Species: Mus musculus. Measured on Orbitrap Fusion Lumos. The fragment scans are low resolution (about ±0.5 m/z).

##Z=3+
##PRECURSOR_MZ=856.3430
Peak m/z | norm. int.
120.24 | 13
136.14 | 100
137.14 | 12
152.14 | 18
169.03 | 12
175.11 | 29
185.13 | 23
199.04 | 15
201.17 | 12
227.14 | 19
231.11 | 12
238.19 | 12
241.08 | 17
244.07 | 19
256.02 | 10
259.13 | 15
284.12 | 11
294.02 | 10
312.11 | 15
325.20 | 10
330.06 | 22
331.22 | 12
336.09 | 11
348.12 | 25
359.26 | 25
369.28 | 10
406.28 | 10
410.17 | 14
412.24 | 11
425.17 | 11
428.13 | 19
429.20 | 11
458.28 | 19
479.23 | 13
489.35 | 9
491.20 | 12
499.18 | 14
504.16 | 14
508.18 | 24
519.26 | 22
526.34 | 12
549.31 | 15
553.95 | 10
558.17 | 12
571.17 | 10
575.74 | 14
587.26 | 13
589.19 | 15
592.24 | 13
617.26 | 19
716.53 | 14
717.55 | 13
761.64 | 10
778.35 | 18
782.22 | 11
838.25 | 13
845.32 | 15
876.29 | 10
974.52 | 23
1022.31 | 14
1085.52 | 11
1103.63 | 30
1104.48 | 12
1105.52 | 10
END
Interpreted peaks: no ion series assigned
Candidate sequences: not identified